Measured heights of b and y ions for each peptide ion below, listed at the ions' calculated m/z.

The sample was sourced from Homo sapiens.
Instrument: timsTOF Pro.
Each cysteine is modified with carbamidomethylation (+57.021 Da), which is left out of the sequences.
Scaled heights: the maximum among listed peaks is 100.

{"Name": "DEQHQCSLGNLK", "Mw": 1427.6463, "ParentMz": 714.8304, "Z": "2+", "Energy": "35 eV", "mz_values": [245.077,260.197,373.135,374.240,431.261,510.194,544.345,631.377,638.253,791.408,798.284,885.316,919.467,998.400,1055.421,1056.526,1169.464,1184.584], "intensity_values": [32,80,18,100,33,47,46,10,38,60,41,39,32,27,29,19,29,30], "assignment": ["b2","y2","b3","y3","y4","b4","y5","y6","b5","y7","b6","b7","y8","b8","b9","y9","b10","y10"]}

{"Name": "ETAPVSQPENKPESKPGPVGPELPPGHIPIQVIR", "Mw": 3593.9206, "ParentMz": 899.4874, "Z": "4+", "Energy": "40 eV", "mz_values": [302.135,363.237,387.271,419.779,498.256,515.330,565.346,585.288,613.872,628.414,670.414,713.346,725.467,811.905,811.972,838.551,860.431,910.033,987.002,987.070,1032.631,1053.485,1128.561,1129.684,1181.580,1185.103,1226.737,1310.666,1379.196], "intensity_values": [58,42,29,76,23,49,100,34,39,28,38,31,99,20,16,33,33,16,7,37,44,18,69,8,7,44,25,29,7], "assignment": ["b3","y6^2","y3","y7^2","b5","y4","y10^2","b6","y11^2","y5","y12^2","b7","y6","b15^2","y15^2","y7","b16^2","y17^2","b19^2","y19^2","y9","b10","b22^2","y10","b11","b23^2","y11","b26^2","b27^2"]}

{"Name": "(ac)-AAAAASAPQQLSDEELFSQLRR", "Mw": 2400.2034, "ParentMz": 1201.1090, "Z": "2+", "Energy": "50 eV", "mz_values": [256.129,327.166,485.235,909.442,1177.632], "intensity_values": [49,22,100,18,45], "assignment": ["b3","b4","b6","b10","y9"]}

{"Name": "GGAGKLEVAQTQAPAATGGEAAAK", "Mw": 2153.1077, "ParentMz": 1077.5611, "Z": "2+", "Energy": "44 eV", "mz_values": [360.224,371.204,484.288,603.310,613.330,704.357,712.399,775.394,783.436,846.432,911.495,943.484,1012.542,1140.601,1142.580,1371.686,1551.812], "intensity_values": [63,56,75,19,44,79,29,48,100,64,38,44,14,44,15,14,30], "assignment": ["y4","b5","b6","y7","b7","y8","b8","y9","b9","y10","b10","y11","b11","b12","y13","y15","b17"]}

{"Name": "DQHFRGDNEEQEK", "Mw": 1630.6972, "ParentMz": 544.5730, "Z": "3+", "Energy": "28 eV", "mz_values": [371.175,381.152,404.214,428.688,485.710,533.257,550.231,552.749,614.753,626.284,662.299,694.813,741.343,743.303,970.413,1228.498], "intensity_values": [43,53,40,100,56,19,57,44,21,74,29,46,37,30,17,24], "assignment": ["b6^2","b3","y3","b7^2","b8^2","y4","b9^2","y9^2","b10^2","y10^2","y5","y11^2","b6","b12^2","b8","b10"]}

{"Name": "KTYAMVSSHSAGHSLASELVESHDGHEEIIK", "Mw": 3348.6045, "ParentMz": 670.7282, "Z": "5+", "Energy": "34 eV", "mz_values": [373.281,502.324,539.270,546.761,582.786,595.291,610.790,647.307,679.320,694.359,696.841,722.836,825.446,861.421,896.939,940.473,953.481,1077.532,1129.556,1164.564], "intensity_values": [54,11,67,91,46,25,11,52,100,27,16,57,15,22,61,12,85,11,13,12], "assignment": ["y3","y4","y9^2","b10^2","y10^2","b5","b12^2","y11^2","b13^2","b6","y12^2","b14^2","y7","y15^2","y16^2","y8","y17^2","y9","y21^2","y10"]}

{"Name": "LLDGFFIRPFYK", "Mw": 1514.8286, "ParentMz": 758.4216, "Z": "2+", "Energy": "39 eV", "mz_values": [227.175,310.176,342.202,399.224,546.292,554.297,693.361,710.398,806.445,823.482,962.546,970.551,1059.599,1117.619,1174.641,1289.668], "intensity_values": [26,56,78,30,44,68,46,55,11,100,28,53,76,14,76,76], "assignment": ["b2","y2","b3","b4","b5","y4","b6","y5","b7","y6","b8","y7","b9","y8","y9","y10"]}

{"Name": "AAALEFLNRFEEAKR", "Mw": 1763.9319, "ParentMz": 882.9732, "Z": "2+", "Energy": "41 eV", "mz_values": [303.214,374.251,503.294,603.314,632.336,779.405,986.542,1262.653,1391.695], "intensity_values": [30,100,59,31,47,38,37,52,43], "assignment": ["y2","y3","y4","b6","y5","y6","b9","b11","b12"]}

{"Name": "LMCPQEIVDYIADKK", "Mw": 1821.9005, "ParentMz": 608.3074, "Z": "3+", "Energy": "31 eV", "mz_values": [245.132,275.208,287.682,369.213,390.235,405.162,426.727,461.272,476.261,502.215,532.803,574.356,630.274,661.354,709.880,737.419,759.316,789.895,852.446,872.400,951.515,1064.599,1086.496,1193.641,1321.700], "intensity_values": [22,38,26,16,51,69,45,59,24,10,20,53,36,26,77,45,44,28,46,27,100,18,5,11,9], "assignment": ["b2","y2","y5^2","y6^2","y3","b3","y7^2","y4","y8^2","b4","y9^2","y5","b5","y11^2","y12^2","y6","b6","y13^2","y7","b7","y8","y9","b9","y10","y11"]}

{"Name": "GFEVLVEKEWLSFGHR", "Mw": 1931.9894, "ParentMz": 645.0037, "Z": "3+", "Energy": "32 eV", "mz_values": [334.140,369.199,516.257,516.268,516.274,546.292,580.304,603.300,609.314,644.825,645.361,694.359,716.384,750.902,774.403,800.436,864.957,902.463,902.498,1031.506,1288.643], "intensity_values": [86,92,46,48,30,31,72,31,62,80,42,96,66,96,15,52,52,34,37,86,100], "assignment": ["b3","y3","y8^2","y4","b9^2","b5","y9^2","y5","b10^2","y10^2","b6","y11^2","y6","y12^2","b7","y13^2","y14^2","y7","b8","y8","y10"]}

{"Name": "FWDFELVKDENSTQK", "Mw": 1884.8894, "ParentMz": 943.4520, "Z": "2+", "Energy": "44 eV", "mz_values": [275.171,334.155,449.182,463.251,577.294,596.250,706.337,725.293,821.364,838.377,937.445,949.458,1048.527,1161.611,1180.567,1309.610], "intensity_values": [100,42,99,12,31,35,35,70,27,95,12,83,63,56,65,78], "assignment": ["y2","b2","b3","y4","y5","b4","y6","b5","y7","b6","b7","y8","y9","y10","b9","b10"]}

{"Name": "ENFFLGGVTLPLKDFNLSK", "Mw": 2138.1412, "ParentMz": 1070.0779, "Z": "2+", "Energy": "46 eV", "mz_values": [244.093,347.229,391.161,461.272,651.314,765.357,851.462,864.425,1061.599], "intensity_values": [34,92,32,100,56,28,59,68,46], "assignment": ["b2","y3","b3","y4","b5","b7","y7","b8","y9"]}

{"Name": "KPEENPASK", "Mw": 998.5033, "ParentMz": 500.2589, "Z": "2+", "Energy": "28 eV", "mz_values": [226.155,234.145,305.182,355.198,402.235,484.240,516.278,598.283,645.320,766.373,774.363,853.405,871.416], "intensity_values": [83,79,11,62,28,84,11,43,16,49,65,69,100], "assignment": ["b2","y2","y3","b3","y4","b4","y5","b5","y6","b7","y7","b8","y8"]}